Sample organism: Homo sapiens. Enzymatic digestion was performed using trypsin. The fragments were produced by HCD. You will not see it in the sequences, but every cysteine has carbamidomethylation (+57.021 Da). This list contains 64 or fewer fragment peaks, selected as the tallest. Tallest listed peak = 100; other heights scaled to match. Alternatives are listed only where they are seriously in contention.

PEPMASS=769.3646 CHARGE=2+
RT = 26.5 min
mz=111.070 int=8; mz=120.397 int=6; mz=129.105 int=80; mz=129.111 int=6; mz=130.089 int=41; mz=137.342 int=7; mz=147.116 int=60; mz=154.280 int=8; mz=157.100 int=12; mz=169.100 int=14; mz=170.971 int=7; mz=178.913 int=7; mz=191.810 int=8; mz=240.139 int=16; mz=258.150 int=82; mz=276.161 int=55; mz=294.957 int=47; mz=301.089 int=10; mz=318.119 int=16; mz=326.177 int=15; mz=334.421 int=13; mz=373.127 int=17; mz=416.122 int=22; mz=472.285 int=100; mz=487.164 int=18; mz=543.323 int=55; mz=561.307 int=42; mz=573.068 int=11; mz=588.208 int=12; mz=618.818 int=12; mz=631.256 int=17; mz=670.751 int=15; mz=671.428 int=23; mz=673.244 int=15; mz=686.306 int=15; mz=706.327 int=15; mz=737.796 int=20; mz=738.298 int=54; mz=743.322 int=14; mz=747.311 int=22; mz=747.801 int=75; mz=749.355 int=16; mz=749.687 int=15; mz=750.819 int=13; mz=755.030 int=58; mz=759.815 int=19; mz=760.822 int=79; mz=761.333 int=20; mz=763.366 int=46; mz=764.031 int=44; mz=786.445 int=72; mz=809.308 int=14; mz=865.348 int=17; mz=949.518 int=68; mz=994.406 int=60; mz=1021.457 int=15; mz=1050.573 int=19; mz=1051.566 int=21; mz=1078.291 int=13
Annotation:
147.116,y1+
276.161,y2+
472.285,y4+
543.323,y5+
671.428,y6+
786.445,y7+
949.518,y8+
1050.573,y9+
561.307,y10++
618.818,y11++
129.105,y1-H2O+
130.089,y1-NH3+
258.150,y2-H2O+
Assignment: [+42.0106]-VCDATYDKAPVEK
Match probability: 90%
Runners-up: none close
Bonds covered: 10 of 12
Source protein: Protein tyrosine phosphatase type IVA 2 (PTP4A2, Q12974)
Residues: 45-57
Protein's organism: Homo sapiens
Observed mass: 1536.715 Da